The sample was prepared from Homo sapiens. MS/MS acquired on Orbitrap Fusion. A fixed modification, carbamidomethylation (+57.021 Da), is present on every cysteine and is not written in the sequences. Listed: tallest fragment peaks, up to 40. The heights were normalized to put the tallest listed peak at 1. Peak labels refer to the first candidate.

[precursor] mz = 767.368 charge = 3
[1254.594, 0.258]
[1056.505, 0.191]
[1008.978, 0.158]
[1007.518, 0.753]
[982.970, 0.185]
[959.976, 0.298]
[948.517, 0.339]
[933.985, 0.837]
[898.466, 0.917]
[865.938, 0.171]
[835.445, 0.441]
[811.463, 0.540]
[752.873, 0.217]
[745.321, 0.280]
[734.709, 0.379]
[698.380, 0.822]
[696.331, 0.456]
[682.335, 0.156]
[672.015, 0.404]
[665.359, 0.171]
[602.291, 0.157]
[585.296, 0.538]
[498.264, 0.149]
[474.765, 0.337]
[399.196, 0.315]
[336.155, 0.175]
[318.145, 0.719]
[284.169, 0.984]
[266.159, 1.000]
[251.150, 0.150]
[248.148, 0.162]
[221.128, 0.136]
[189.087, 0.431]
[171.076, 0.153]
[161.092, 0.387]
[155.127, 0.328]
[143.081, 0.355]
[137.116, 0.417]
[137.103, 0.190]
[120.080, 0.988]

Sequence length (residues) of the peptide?
20 residues in total.

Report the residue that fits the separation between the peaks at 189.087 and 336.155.
The separation is 147.068, consistent with phenylalanine (F) at residue mass 147.068.

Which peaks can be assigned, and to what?
y1 +K(+8) at 155.127, y2 +E at 284.169, y3 +D at 399.196, y4 +V at 498.264, y5 +S at 585.296, y6 +L at 698.380, y7 +I at 811.463, y8 +H at 948.517, y8 2+ at 474.765, y14 2+ at 835.445, y17 2+ +AGS(ph) at 982.970, y18 2+ +F at 1056.505, b2 +ST at 189.087, b3 +F at 336.155, b13 2+ at 745.321, y1-H2O at 137.116, y2-H2O at 266.159, y16-H3PO4 2+ at 898.466, y17-H3PO4 2+ at 933.985, y18-H3PO4 2+ at 1007.518, b2-H2O at 171.076, b3-H2O at 318.145, b12-H3PO4 at 1254.594, b13-H3PO4 2+ at 696.331, b14-H3PO4 2+ at 752.873, b18-H3PO4 2+ at 959.976, a2 at 161.092, prec-H3PO4 3+ at 734.709, internal IH at 251.150, F immonium at 120.080

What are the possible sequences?
STFAGS(ph)PER(+10)ESIHILSVDEK(+8)
Reliability: near certain

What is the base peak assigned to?
That peak, m/z 266.159, is y2-H2O: the last 2 residues (EK), charge 1+ after loss of water.

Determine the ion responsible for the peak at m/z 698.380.
Peak at m/z 698.380, assigned y6: the last 6 residues (LSVDEK), charge 1+.